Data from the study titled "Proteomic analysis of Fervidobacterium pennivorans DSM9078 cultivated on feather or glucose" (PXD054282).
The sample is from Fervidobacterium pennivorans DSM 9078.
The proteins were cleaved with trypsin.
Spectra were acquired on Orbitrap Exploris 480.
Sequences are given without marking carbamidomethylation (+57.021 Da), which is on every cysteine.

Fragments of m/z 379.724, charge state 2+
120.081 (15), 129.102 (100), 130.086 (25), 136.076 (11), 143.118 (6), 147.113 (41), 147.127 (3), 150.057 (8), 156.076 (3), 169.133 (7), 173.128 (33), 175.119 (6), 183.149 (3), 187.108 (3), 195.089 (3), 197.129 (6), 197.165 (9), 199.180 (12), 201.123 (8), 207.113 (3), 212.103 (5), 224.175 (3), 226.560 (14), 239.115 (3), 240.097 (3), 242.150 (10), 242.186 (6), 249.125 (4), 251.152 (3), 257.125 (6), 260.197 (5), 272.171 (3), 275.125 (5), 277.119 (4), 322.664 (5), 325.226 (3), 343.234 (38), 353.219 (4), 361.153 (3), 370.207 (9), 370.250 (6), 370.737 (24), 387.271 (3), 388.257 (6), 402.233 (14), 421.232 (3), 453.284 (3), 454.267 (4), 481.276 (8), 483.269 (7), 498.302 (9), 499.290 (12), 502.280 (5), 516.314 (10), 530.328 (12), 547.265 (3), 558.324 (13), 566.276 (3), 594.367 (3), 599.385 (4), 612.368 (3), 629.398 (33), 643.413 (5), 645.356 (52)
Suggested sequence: ISSQPVK - 90%
PTMs: none; Bonds covered: 4 of 6; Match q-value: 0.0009; Taxon: Fervidobacterium pennivorans; Precursor neutral mass: 757.433 Da
Ions assigned:
ion	m/z
y1-H2O+	129.10
y1-NH3+	130.09
y1+	147.11
a2+	173.13
b2+	201.12
y3-H2O+	325.23
y3+	343.23
y4-H2O+	453.28
y4-NH3+	454.27
y5+	558.32
y6+	645.36